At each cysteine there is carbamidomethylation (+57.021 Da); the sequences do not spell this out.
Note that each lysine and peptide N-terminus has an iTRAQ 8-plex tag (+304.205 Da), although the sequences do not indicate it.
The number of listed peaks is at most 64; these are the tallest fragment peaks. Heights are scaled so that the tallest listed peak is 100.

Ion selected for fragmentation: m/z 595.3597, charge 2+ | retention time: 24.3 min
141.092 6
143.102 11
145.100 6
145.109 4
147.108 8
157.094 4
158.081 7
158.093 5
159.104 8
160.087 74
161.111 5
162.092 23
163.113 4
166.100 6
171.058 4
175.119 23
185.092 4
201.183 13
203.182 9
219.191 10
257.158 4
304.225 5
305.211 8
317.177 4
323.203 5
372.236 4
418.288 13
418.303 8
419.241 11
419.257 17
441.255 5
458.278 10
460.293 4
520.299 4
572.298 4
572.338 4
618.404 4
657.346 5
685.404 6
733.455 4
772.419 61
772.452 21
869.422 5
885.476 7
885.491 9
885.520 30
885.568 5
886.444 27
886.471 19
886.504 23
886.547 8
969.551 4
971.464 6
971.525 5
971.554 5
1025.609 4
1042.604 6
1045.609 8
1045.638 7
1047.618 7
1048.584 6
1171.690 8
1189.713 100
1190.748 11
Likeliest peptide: ISLNPSVR
Confidence: highly likely
Backbone bonds with an ion: 5 of 7
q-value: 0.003
Source protein: Syntaxin-binding protein 4 (Stxbp4, Q9WV89)
Neutral mass: 1188.705 Da
Stretches of unproven order: P5-V7
Fragment assignments: y7 772.419, y1 175.119, y4 458.278, b1 418.303, y6 685.404, y4-NH3 441.255, y1-NH3 158.093, b3 618.404, y2-NH3 257.158

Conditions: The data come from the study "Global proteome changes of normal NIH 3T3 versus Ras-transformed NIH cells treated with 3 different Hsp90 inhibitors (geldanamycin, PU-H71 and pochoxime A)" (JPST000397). Material from Mus musculus was analysed. Experimental condition: material: cultured fibroblast cells; time: 24 h treatment; medium: DMEM with 10% fetal bovine serum; mixed in run: normal NIH-3T3 and Ras-transformed NIH-3T3 cells treated with vehicle (DMSO), geldanamycin, PU-H71 or pochoxime A. The protease here was trypsin. The measurements were made on TripleTOF 5600.